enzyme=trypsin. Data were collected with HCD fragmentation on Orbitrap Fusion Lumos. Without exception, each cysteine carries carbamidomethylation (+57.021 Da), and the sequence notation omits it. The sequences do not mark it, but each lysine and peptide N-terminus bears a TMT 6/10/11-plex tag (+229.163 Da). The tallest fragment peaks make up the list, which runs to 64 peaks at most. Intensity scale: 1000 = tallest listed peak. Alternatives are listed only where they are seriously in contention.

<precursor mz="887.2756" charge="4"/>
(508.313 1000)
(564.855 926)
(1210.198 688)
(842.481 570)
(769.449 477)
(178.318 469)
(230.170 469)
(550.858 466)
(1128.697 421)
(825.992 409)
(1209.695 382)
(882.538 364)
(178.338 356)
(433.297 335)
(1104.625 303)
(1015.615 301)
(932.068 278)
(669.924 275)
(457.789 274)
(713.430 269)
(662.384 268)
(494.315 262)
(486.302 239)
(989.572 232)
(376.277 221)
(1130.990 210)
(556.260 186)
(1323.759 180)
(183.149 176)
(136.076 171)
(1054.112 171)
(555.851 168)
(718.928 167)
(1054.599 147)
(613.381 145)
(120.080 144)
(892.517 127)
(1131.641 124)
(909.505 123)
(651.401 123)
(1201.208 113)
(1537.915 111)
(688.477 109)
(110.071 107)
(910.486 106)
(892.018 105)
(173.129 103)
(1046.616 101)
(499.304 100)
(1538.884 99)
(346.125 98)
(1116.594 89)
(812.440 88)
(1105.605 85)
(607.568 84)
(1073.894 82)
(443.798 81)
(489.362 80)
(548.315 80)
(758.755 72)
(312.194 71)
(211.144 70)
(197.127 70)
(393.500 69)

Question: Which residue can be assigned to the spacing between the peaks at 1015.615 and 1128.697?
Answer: They sit 113.082 apart, and that matches leucine or isoleucine (L/I) (residue mass 113.084).

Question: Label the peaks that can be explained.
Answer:
y1 +K 376.28
y3 +FQ 651.40
y5 +EE 909.51
y7 +GK 1323.76
y7^2+ 662.38
y8^2+ +L 718.93
y9 +T 1537.92
y9^2+ 769.45
y10^2+ +I 825.99
y11^2+ +L 882.54
y12^2+ +V 932.07
y13^2+ +D 989.57
y14^2+ +E 1054.11
y15^2+ +T 1104.63
y17^2+ +PL 1209.70
b2 +KT 688.48
b4^2+ +PE 457.79
b5 +T 1015.62
b5^2+ 508.31
b6 +I 1128.70
b6^2+ 564.86
b7^2+ +P 613.38
b8^2+ +L 669.92
b11^2+ +TED 842.48
b12^2+ +V 892.02
b5-H2O^2+ 499.30
b6-H2O^2+ 555.85
b15-H2O^2+ 1046.62
internal IP-CO 183.15
internal IP 211.14
internal TIP 312.19
internal TED 346.13
internal PLTED 556.26
immonium F 120.08
intact tag 230.17
b12^2+ isotope 892.52
y17^2+ isotope 1210.20

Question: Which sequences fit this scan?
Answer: KTPETIPLTEDVLITLGKEEFQK (0.99)

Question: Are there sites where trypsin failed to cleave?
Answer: The enzyme failed to cut after K1 and K18, giving a count of 2.

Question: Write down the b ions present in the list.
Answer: b2, b4, b5, b6, b7, b8, b11 and b12.

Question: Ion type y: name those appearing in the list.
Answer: y1, y3, y5, y7, y8, y9, y10, y11, y12, y13, y14, y15 and y17.